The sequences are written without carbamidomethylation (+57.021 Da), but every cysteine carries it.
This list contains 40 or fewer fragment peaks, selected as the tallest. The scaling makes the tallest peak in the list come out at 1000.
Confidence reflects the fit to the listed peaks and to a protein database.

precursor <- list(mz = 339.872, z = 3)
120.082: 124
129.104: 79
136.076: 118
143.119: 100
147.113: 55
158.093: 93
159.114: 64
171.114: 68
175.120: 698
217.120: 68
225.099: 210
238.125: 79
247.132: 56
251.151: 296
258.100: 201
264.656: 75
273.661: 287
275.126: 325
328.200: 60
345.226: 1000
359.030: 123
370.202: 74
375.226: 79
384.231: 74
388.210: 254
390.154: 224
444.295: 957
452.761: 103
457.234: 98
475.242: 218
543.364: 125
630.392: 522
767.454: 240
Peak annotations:
y1 +R: 175.12
y3 +GL: 345.23
y4 +V: 444.30
y5 +V: 543.36
y6 +S: 630.39
y7 +H: 767.45
y7^2: 384.23
y8^2 +H: 452.76
b2 +IH: 251.15
b3 +H: 388.21
b4 +S: 475.24
b4^2: 238.13
y1-NH3: 158.09
y3-NH3: 328.20
y7-H2O^2: 375.23
b3-H2O: 370.20
b4-H2O: 457.23
GL-CO internal: 143.12
GL internal: 171.11
HS internal: 225.10
HH-CO internal: 247.13
HH internal: 275.13
Candidates, best first:
1) IHHSVVGLR, 99%
Formula: C45H76N16O11
Intensity explained: 80%
Bonds covered: 7 of 8
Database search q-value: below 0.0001
Measured neutral mass: 1016.594 Da

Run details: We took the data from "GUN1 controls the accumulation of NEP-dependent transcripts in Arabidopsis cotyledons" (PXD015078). Organism(s): Arabidopsis thaliana. Sample details: strain: Col-0; genotype: wild type; material: seedlings (cotyledons); treatment: lincomycin; time: 6 days after sowing; extract: soluble protein fraction. The peptides result from digestion with trypsin. Measurements were performed with Q Exactive as the instrument.